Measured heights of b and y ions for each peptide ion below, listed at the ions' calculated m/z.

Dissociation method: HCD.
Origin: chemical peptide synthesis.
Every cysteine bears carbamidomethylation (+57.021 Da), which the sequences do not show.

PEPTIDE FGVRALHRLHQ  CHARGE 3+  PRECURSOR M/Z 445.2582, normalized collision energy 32
mass=1050.632;height=15 "b9"
mass=874.501;height=15 "y7"
mass=803.464;height=13 "y6"
mass=781.447;height=33 "b7"
mass=690.379;height=69 "y5"
mass=644.388;height=66 "b6"
mass=594.349;height=1000 "b10^2"
mass=593.849;height=537 "y10^2"
mass=565.339;height=65 "y9^2"
mass=553.320;height=68 "y4"
mass=531.304;height=28 "b5"
mass=525.820;height=96 "b9^2"
mass=515.805;height=20 "y8^2"
mass=469.278;height=249 "b8^2"
mass=460.267;height=33 "b4"
mass=437.754;height=12 "y7^2"
mass=402.235;height=54 "y6^2"
mass=397.219;height=20 "y3"
mass=391.227;height=23 "b7^2"
mass=345.693;height=20 "y5^2"
mass=284.135;height=70 "y2"
mass=266.156;height=4 "b5^2"
mass=205.097;height=27 "b2"
mass=147.076;height=298 "y1"

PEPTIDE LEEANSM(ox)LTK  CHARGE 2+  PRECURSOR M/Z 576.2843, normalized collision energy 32
mass=1038.477;height=268 "y9"
mass=909.435;height=1000 "y8"
mass=791.324;height=15 "b7"
mass=780.392;height=401 "y7"
mass=709.355;height=283 "y6"
mass=595.312;height=191 "y5"
mass=508.280;height=59 "y4"
mass=443.214;height=30 "b4"
mass=372.177;height=115 "b3"
mass=361.245;height=107 "y3"
mass=355.181;height=13 "y6^2"
mass=248.160;height=140 "y2"
mass=243.134;height=835 "b2"
mass=147.113;height=100 "y1"

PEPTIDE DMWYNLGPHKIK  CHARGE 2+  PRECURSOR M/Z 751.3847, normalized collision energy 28
mass=1255.695;height=208 "y10"
mass=1242.572;height=297 "b10"
mass=1114.477;height=109 "b9"
mass=906.552;height=1000 "y8"
mass=823.344;height=180 "b6"
mass=792.509;height=267 "y7"
mass=693.871;height=389 "y11^2"
mass=679.425;height=893 "y6"
mass=678.332;height=116 "b11^2"
mass=628.351;height=698 "y10^2"
mass=622.404;height=352 "y5"
mass=596.217;height=126 "b4"
mass=535.311;height=218 "y9^2"
mass=433.154;height=668 "b3"
mass=388.292;height=86 "y3"
mass=260.197;height=359 "y2"
mass=247.075;height=207 "b2"
mass=147.113;height=367 "y1"

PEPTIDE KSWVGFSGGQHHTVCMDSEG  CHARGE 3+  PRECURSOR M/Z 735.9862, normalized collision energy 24
mass=1039.428;height=190 "y19^2"
mass=1001.438;height=742 "b18^2"
mass=995.912;height=79 "y18^2"
mass=957.922;height=1000 "b17^2"
mass=900.409;height=484 "b16^2"
mass=853.338;height=116 "y16^2"
mass=834.889;height=367 "b15^2"
mass=754.873;height=440 "b14^2"
mass=698.212;height=121 "y6"
mass=654.815;height=68 "b12^2"
mass=586.286;height=53 "b11^2"
mass=538.181;height=78 "y5"
mass=501.282;height=61 "b4"
mass=407.141;height=52 "y4"
mass=292.114;height=198 "y3"
mass=216.134;height=45 "b2"
mass=205.082;height=212 "y2"

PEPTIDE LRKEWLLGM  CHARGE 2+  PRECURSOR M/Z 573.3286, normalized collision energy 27
mass=996.599;height=72 "b8"
mass=939.577;height=326 "b7"
mass=876.465;height=25 "y7"
mass=826.493;height=663 "b6"
mass=713.409;height=152 "b5"
mass=619.327;height=23 "y5"
mass=527.330;height=95 "b4"
mass=498.803;height=208 "b8^2"
mass=470.292;height=1000 "b7^2"
mass=433.248;height=41 "y4"
mass=413.750;height=325 "b6^2"
mass=398.287;height=22 "b3"
mass=357.208;height=14 "b5^2"
mass=320.164;height=235 "y3"
mass=270.192;height=36 "b2"
mass=207.080;height=319 "y2"
mass=150.058;height=153 "y1"

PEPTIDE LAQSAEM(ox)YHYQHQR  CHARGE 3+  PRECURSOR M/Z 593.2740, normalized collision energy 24
mass=868.417;height=23 "y6"
mass=832.865;height=459 "y13^2"
mass=797.347;height=693 "y12^2"
mass=733.318;height=1000 "y11^2"
mass=731.358;height=26 "y5"
mass=689.802;height=237 "y10^2"
mass=654.283;height=151 "y9^2"
mass=589.762;height=37 "y8^2"
mass=568.295;height=10 "y4"
mass=516.244;height=15 "y7^2"
mass=471.256;height=11 "b5"
mass=440.236;height=13 "y3"
mass=400.219;height=24 "b4"
mass=313.187;height=86 "b3"
mass=303.178;height=13 "y2"
mass=185.128;height=262 "b2"

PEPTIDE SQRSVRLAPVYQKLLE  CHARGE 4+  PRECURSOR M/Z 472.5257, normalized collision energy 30
mass=813.976;height=15 "b14^2"
mass=793.445;height=65 "y6"
mass=757.434;height=73 "b13^2"
mass=693.386;height=103 "b12^2"
mass=630.382;height=136 "y5"
mass=629.357;height=141 "b11^2"
mass=580.681;height=58 "b15^3"
mass=547.825;height=830 "b10^2"
mass=542.986;height=134 "b14^3"
mass=530.805;height=6 "y9^2"
mass=502.324;height=104 "y4"
mass=498.291;height=77 "b9^2"
mass=449.764;height=1000 "b8^2"
mass=414.246;height=36 "b7^2"
mass=397.226;height=32 "y6^2"
mass=374.229;height=9 "y3"
mass=372.199;height=5 "b3"
mass=357.704;height=29 "b6^2"
mass=332.530;height=22 "b9^3"
mass=300.179;height=72 "b8^3"
mass=261.145;height=34 "y2"
mass=216.098;height=6 "b2"
mass=148.060;height=178 "y1"

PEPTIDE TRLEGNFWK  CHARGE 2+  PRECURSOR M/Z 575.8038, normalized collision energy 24
mass=1004.495;height=737 "b8"
mass=893.452;height=125 "y7"
mass=818.416;height=1000 "b7"
mass=671.347;height=197 "b6"
mass=651.325;height=138 "y5"
mass=557.304;height=20 "b5"
mass=502.751;height=81 "b8^2"
mass=500.283;height=192 "b4"
mass=409.711;height=51 "b7^2"
mass=371.240;height=16 "b3"
mass=336.177;height=15 "b6^2"
mass=333.192;height=367 "y2"
mass=258.156;height=25 "b2"
mass=147.113;height=501 "y1"

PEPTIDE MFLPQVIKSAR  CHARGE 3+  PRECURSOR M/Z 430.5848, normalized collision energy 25
mass=898.547;height=94 "y8"
mass=801.494;height=39 "y7"
mass=716.380;height=2 "b6"
mass=673.436;height=77 "y6"
mass=617.312;height=2 "b5"
mass=579.853;height=270 "y10^2"
mass=574.367;height=67 "y5"
mass=506.319;height=562 "y9^2"
mass=461.283;height=51 "y4"
mass=449.777;height=1000 "y8^2"
mass=401.251;height=31 "y7^2"
mass=392.200;height=18 "b3"
mass=337.221;height=3 "y6^2"
mass=333.188;height=27 "y3"
mass=287.687;height=5 "y5^2"
mass=279.116;height=142 "b2"
mass=246.156;height=2 "y2"
mass=175.119;height=8 "y1"